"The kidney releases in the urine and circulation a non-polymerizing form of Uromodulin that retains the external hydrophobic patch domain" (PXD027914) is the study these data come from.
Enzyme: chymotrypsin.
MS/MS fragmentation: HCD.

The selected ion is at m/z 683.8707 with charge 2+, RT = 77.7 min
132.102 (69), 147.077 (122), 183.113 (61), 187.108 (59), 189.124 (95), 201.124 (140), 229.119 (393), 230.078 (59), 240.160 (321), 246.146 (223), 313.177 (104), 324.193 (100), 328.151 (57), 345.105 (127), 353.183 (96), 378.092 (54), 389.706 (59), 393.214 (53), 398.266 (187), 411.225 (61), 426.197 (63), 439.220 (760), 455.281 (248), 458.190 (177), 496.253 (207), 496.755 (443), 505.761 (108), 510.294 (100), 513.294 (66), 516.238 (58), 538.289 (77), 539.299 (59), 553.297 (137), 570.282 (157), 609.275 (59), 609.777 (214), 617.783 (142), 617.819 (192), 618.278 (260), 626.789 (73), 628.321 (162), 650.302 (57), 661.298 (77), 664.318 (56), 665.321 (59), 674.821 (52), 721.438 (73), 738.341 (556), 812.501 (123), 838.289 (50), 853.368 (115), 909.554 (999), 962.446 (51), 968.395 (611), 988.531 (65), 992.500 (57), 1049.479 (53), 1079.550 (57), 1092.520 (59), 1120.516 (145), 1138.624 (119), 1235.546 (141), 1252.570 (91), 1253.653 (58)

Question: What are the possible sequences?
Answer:
- LDGGDPPRLGTVGL [confident, 99%]

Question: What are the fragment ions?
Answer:
| m/z | ion |
|---|---|
| 132.102 | y1 |
| 189.124 | y2 |
| 201.124 | a2 |
| 229.119 | b2 |
| 230.078 | internal-DGG |
| 345.105 | internal-DGGD |
| 455.281 | y9 2+ |
| 458.190 | b5 |
| 812.501 | y8 |
| 909.554 | y9 |
| 1079.550 | b11 |
| 1138.624 | y12 |
| 1253.653 | y13 |

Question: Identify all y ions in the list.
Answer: y1, y2, y8, y9, y12 and y13.

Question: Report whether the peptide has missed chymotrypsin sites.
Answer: Missed sites: 2, after L1 and L9.

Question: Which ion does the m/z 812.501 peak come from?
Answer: Identity of m/z 812.501: y8 - the last 8 residues (PRLGTVGL), charge 1+.